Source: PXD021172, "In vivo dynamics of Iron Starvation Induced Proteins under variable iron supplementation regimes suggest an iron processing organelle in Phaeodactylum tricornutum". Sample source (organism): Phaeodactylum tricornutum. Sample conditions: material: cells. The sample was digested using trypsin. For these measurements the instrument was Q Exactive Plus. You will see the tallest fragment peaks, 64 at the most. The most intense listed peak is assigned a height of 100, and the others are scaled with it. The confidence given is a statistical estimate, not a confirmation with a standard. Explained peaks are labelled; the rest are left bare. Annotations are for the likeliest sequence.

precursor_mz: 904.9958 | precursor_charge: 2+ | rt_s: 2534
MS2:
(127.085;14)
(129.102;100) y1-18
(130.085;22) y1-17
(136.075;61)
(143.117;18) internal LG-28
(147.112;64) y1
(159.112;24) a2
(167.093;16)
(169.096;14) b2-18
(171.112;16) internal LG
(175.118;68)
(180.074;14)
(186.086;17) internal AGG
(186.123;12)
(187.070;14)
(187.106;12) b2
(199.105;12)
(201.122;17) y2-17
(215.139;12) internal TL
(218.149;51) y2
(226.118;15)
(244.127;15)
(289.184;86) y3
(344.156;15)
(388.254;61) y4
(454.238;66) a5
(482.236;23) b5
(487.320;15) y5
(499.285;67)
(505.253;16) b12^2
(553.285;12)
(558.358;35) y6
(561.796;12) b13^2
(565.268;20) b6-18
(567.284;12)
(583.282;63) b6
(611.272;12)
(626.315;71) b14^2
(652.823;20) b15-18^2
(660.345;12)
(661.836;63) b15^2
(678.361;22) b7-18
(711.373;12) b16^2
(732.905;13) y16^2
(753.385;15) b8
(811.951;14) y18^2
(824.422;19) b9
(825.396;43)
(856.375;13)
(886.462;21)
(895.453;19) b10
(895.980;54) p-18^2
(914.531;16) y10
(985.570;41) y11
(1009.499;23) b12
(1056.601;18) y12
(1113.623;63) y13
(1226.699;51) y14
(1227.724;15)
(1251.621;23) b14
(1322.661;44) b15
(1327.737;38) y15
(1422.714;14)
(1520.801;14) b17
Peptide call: SVTGHTLGAAGGLEAVVAAK, high, 99%
PTMs: none
Monoisotopic mass: 1807.9792 Da
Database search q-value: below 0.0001
Protein match: Nodulation protein E (KASII, A0A1P8BJW1)
Organism: Phaeodactylum tricornutum
Neutral mass: 1807.977 Da